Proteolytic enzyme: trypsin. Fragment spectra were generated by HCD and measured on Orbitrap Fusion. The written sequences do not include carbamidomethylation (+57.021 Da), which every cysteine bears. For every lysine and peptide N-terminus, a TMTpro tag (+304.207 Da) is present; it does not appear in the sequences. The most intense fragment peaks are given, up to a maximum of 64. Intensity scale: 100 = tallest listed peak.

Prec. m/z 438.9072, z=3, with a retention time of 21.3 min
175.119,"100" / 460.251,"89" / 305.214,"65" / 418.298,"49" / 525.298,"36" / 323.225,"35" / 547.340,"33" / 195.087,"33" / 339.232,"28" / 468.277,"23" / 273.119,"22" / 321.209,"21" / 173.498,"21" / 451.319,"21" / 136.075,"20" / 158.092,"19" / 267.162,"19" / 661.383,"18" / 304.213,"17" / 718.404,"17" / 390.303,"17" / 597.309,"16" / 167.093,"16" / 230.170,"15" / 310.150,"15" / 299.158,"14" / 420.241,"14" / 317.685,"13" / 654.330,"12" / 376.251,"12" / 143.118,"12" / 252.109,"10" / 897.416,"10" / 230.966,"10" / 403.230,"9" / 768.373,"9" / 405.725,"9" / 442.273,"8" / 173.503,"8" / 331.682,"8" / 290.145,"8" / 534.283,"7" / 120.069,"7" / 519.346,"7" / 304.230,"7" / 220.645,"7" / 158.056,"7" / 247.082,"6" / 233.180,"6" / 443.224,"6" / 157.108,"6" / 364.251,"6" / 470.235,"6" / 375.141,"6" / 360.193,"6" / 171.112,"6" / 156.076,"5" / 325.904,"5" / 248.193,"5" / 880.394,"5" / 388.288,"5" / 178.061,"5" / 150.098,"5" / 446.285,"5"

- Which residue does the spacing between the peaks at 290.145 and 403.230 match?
  Subtraction gives 113.085, which matches the residue mass of leucine or isoleucine (L/I) (113.084).

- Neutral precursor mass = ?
  The calculation (m/z − 1.00728) × 3 returns 1313.700 Da.

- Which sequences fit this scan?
  LENGHGLDR [high]

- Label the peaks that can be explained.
  175.119	y1 +R
290.145	y2 +D
403.230	y3 +L
460.251	y4 +G
597.309	y5 +H
299.158	y5++
654.330	y6 +G
768.373	y7 +N
897.416	y8 +E
418.298	b1 +L
547.340	b2 +E
661.383	b3 +N
718.404	b4 +G
157.108	y1-H2O
158.092	y1-NH3
273.119	y2-NH3
443.224	y4-NH3
880.394	y8-NH3
390.303	a1
519.346	a2
143.118	int GL-CO
167.093	int GH-CO
171.112	int GL
195.087	int GH
252.109	int GHG
305.214	intact tag

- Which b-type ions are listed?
  b1, b2, b3 and b4.